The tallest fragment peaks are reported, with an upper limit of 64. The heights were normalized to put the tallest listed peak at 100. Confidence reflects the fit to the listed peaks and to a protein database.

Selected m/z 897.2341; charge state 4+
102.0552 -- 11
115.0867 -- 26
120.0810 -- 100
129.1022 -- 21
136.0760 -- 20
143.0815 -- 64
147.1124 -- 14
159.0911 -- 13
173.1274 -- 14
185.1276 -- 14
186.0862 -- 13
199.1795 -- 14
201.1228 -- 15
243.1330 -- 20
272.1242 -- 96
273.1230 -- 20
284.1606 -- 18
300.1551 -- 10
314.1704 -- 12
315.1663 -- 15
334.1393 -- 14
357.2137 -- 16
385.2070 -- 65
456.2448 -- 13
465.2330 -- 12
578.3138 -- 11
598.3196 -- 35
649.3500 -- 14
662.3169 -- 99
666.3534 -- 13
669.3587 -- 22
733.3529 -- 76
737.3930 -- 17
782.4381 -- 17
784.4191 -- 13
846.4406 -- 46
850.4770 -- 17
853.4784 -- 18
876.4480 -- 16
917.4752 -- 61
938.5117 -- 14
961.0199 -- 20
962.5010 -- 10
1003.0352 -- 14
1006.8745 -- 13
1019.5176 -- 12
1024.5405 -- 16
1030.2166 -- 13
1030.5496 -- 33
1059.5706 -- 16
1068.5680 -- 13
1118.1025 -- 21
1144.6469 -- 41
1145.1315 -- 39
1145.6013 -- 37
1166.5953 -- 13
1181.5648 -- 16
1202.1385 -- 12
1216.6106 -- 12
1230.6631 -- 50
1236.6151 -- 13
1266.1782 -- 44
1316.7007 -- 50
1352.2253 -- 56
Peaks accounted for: 102.0552 [E immonium], 115.0867 [a2], 136.0760 [Y immonium], 143.0815 [b2], 272.1242 [b3], 300.1551 [int(DIA)], 314.1704 [int(AEL)], 315.1663 [int(NSL)], 357.2137 [a4], 385.2070 [b4], 666.3534 [y5], 737.3930 [y6], 850.4770 [y7], 938.5117 [y16(2+)], 1003.0352 [y17(2+)], 1030.2166 [y29(3+)], 1030.5496 [y29(3+) M+1], 1059.5706 [y18(2+)], 1144.6469 [y20(2+)], 1166.5953 [b13-NH3], 1202.1385 [y21(2+)], 1230.6631 [y22(2+)], 1236.6151 [y11], 1266.1782 [y23(2+)], 1316.7007 [y24(2+)], 1352.2253 [y25(2+)]
Interpretation: AAELIANSLATAGDGLIELRKLEAAEDIAYQLSR
Conf.: secure
Other possibilities: nothing close
Molecular formula: C156H261N43O53
Calculated monoisotopic mass: 3584.9050 Da
Precursor error: +0.6 ppm
Explained intensity: 44%
Backbone bonds with an ion: 17 of 33
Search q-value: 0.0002
Stretches of unproven order: A6-L9, G15-L16, L19-E23, A24-D27, Y30-R34
Probable second peptide in the scan: TSLYLASSASAEFFADIALAPM(ox)EAAK, 3+, precursor 897.78. Ions: 147.1124 [y1], 465.2330 [b4], 578.3138 [b5], 649.3500 [b6], 662.3169 [y6], 733.3529 [y7], 846.4406 [y8], 917.4752 [y9], 1181.5648 [b12]

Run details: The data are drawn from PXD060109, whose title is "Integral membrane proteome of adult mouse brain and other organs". Material from Mus musculus was analysed. Sample details: genotype: wild type; material: heart; extract: integral membrane fraction (carbonate-extracted); time: adult. Proteins were cut into peptides with trypsin.